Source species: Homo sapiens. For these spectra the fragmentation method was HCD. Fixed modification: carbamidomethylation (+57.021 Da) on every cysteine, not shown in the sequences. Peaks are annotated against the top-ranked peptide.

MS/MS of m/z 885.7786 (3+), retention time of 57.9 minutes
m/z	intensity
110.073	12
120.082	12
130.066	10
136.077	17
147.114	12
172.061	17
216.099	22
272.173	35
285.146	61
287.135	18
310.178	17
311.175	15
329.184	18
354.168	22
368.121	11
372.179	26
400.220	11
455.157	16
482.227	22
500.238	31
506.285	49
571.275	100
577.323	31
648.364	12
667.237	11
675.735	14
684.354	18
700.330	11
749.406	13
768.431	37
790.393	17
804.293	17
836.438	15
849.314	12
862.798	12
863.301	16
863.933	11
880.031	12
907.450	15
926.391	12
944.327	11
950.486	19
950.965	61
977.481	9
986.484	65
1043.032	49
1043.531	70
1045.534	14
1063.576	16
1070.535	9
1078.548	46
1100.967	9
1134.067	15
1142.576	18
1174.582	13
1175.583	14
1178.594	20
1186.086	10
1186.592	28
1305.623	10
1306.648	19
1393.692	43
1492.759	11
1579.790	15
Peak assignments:
272.173	y(2) +PR
506.285	y(4) +PH
577.323	y(5) +A
648.364	y(6) +A
749.406	y(7) +T
836.438	y(8) +S
950.486	y(9) +N
1063.576	y(10) +L
1178.594	y(11) +D
1306.648	y(12) +Q
1393.692	y(13) +S
1492.759	y(14) +V
1579.790	y(15) +S
790.393	y(15)(2+)
863.933	y(16)(2+) +F
907.450	y(17)(2+) +S
950.965	y(18)(2+) +S
986.484	y(19)(2+) +A
1043.032	y(20)(2+) +L
1078.548	y(21)(2+) +A
1142.576	y(22)(2+) +Q
1186.086	y(23)(2+) +S
172.061	b(1) +[+42.0106]-E
285.146	b(2) +L
372.179	b(3) +S
500.238	b(4) +Q
571.275	b(5) +A
684.354	b(6) +L
977.481	y(19)-H2O(2+)
1134.067	y(22)-NH3(2+)
354.168	b(3)-H2O
482.227	b(4)-H2O
216.099	internal SQ
287.135	internal SQA
311.175	internal LSQ-H2O
329.184	internal LSQ
400.220	internal LSQA
110.073	immonium H
120.082	immonium F
1043.531	y(20)(2+) M+1
1186.592	y(23)(2+) M+1
Possible identities:
1) [+42.0106]-ELSQALASSFSVSQDLNSTAAPHPR, very strong
Mods: acetylation on the N-terminus
Molecular formula: C113H179N33O41
Monoisotopic mass: 2654.2936 Da
Precursor mass error: +7.7 ppm
Matched intensity: 78%
Bond coverage: 22 of 24
From protein: Snurportin-1 (SNUPN, O95149)
Location: 3-27
Species: Homo sapiens
Neutral mass: 2654.314 Da